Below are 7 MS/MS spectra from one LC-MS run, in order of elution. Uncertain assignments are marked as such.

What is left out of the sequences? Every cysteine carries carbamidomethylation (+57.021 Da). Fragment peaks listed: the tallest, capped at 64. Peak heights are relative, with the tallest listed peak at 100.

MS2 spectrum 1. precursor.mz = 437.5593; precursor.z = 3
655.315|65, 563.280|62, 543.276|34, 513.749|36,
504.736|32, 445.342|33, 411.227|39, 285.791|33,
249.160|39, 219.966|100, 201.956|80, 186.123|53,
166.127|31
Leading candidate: GKVEEIEQHNK - 0.90
Calculated monoisotopic mass: 1309.6626 Da
Matched intensity: 44%
Taxon: Cricetulus griseus
Interpreted peaks: 655.32 = y5, 513.75 = y8²⁺, 563.28 = y9²⁺, 186.12 = b2, 543.28 = b5, 504.74 = y8-H2O²⁺

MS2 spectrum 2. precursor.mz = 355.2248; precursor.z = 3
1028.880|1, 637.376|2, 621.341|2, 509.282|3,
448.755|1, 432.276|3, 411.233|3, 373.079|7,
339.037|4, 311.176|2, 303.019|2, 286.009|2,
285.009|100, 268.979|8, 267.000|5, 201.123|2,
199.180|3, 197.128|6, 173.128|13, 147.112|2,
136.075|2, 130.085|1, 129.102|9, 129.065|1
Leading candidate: SLLLKPHQK - 0.85
Calculated monoisotopic mass: 1062.6550 Da
Matched intensity: 20%
Taxon: Cricetulus griseus
Interpreted peaks: 147.11 = y1, 509.28 = y4, 637.38 = y5, 432.28 = y7²⁺, 201.12 = b2, 129.10 = y1-H2O, 130.09 = y1-NH3, 173.13 = a2

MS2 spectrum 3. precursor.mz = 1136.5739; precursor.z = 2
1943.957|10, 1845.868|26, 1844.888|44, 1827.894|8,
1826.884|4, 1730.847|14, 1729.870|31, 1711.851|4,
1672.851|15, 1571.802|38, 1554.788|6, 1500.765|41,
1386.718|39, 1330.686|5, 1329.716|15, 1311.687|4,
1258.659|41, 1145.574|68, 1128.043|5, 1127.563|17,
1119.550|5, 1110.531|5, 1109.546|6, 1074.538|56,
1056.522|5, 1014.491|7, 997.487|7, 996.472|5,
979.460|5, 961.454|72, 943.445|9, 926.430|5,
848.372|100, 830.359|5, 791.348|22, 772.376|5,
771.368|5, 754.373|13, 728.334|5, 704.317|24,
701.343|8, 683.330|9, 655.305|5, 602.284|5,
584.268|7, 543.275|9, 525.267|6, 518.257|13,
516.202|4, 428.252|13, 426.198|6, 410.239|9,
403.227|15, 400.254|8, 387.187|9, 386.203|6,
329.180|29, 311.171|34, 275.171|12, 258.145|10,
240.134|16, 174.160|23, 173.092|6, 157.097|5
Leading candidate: GVTAVDGTANGALALLGSGEDQGAK - 0.99
Calculated monoisotopic mass: 2271.1343 Da
Matched intensity: 89%
Interpreted peaks: 275.17 = y3, 403.23 = y4, 518.26 = y5, 704.32 = y7, 791.35 = y8, 848.37 = y9, 961.45 = y10, 1074.54 = y11, 1145.57 = y12, 1258.66 = y13, 1329.72 = y14, 1386.72 = y15, 1500.77 = y16, 1571.80 = y17, 1672.85 = y18, 1729.87 = y19, 1844.89 = y20, 1943.96 = y21, 157.10 = b2, 258.15 = b3, 329.18 = b4, 428.25 = b5, 543.28 = b6, 701.34 = b8, 772.38 = b9, 943.45 = b11, 1014.49 = b12, 1127.56 = b13, 1311.69 = b15, 386.20 = y4-NH3, 830.36 = y9-H2O, 1056.52 = y11-H2O, 1554.79 = y17-NH3, 1711.85 = y19-H2O, 1826.88 = y20-H2O, 240.13 = b3-H2O, 311.17 = b4-H2O, 410.24 = b5-H2O, 525.27 = b6-H2O, 683.33 = b8-H2O, 754.37 = b9-H2O, 926.43 = b11-NH3, 996.47 = b12-H2O, 1109.55 = b13-H2O, 1110.53 = b13-NH3, 400.25 = a5, 1128.04 = parent-NH3²⁺, 173.09 = TA internal, 387.19 = TAVD internal, 1827.89 = y20-H2O 13C

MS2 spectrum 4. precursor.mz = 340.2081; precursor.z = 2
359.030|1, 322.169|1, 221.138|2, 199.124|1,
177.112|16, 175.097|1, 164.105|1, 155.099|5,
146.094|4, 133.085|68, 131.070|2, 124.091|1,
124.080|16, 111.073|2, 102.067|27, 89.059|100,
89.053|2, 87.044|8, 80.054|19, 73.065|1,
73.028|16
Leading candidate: no confident match

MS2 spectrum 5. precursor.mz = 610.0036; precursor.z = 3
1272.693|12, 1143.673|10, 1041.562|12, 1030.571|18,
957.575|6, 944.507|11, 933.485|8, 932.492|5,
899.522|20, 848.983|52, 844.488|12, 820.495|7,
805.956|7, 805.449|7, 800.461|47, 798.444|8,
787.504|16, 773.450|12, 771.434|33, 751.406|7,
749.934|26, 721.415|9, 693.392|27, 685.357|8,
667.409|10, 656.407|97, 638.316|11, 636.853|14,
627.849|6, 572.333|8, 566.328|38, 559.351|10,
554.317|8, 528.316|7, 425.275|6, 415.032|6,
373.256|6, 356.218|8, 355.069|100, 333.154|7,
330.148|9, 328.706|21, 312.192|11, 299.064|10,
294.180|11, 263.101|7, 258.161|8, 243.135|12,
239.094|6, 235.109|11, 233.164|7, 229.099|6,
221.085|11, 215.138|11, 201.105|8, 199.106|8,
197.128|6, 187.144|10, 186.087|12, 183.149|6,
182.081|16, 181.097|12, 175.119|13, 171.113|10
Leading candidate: none found

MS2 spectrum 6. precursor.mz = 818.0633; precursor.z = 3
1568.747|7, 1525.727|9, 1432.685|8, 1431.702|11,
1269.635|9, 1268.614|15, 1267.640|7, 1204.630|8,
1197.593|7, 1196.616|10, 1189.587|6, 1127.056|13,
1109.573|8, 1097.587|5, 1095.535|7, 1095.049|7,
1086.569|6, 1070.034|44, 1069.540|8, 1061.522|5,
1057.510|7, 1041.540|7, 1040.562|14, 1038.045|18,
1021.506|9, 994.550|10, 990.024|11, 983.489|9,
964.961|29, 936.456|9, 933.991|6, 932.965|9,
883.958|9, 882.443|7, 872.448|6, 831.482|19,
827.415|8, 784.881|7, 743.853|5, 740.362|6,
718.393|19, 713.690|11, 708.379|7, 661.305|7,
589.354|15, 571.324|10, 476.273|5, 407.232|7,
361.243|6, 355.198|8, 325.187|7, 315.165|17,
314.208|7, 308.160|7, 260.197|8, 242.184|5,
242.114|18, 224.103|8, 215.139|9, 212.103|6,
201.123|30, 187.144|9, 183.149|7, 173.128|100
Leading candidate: not identified
Seems to contain ions of: GTTITLVLKEEASDYLELDTIK, charge 3, m/z 818.10; its peaks: 260.20 = y2, 361.24 = y3, 476.27 = y4, 589.35 = y5, 831.48 = y7, 994.55 = y8, 1109.57 = y9, 1267.64 = y11, 1525.73 = y13

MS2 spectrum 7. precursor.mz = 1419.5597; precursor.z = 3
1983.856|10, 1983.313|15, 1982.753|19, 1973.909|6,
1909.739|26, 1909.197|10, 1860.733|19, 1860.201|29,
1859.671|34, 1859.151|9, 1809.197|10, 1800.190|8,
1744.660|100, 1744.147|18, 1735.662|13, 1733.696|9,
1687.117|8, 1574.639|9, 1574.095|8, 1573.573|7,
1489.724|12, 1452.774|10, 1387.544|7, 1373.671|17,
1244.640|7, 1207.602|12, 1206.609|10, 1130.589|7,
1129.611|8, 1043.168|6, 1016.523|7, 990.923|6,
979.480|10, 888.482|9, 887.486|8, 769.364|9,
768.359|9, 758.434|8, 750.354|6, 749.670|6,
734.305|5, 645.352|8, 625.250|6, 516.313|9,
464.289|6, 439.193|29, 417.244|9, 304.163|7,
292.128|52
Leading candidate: no reliable match

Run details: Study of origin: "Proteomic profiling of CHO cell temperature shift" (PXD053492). The sample was prepared from Cricetulus griseus. Experimental condition: strain: CHO-K1 (monoclonal antibody producing); material: cells; medium: SFM-II; treatment: temperature shift to 31 °C. Cleavage enzyme: trypsin. Acquisition details: instrument Orbitrap Eclipse, fragmentation HCD.